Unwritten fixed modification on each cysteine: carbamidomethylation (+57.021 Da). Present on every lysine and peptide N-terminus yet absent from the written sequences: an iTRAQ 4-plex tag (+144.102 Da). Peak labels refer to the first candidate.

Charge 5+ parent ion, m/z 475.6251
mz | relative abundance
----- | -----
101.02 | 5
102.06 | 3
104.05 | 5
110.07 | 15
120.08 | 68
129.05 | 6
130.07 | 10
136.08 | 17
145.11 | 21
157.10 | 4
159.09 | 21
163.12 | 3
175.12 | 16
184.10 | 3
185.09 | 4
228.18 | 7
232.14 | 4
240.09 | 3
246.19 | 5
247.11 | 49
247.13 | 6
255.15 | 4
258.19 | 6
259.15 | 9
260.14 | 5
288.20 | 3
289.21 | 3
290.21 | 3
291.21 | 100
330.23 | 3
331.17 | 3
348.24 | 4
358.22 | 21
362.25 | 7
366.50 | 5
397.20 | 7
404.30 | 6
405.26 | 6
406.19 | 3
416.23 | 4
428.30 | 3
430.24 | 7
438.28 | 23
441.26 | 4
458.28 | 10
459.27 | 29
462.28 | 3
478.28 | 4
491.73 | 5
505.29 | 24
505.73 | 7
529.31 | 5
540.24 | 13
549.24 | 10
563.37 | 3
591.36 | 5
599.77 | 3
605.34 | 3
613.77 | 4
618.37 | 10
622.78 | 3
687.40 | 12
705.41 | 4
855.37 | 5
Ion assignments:
ion	m/z
imm. E	102.06
imm. M	104.05
imm. H	110.07
imm. F	120.08
imm. Y	136.08
intact tag	145.11
imm. W	159.09
a1	232.14
b1	260.14
y1	291.21
b8+++	366.50
b2	397.20
y2	438.28
b7++	505.73
b8-H2O++	540.24
b8++	549.24
b9-H2O++	613.77
b9++	622.78
b6-H2O	855.37
Call: DHPESYHSFMWNNFFK
Confidence in the match: 90%
Precursor error: +0.4 ppm
Intensity explained: 49%
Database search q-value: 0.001

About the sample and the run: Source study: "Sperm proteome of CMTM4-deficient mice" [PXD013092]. Source species: Mus musculus. Sample conditions: material: sperm; itraq mix: Cmtm4 knockout and wild type. Digestion was done with trypsin. Instrument used: Q Exactive.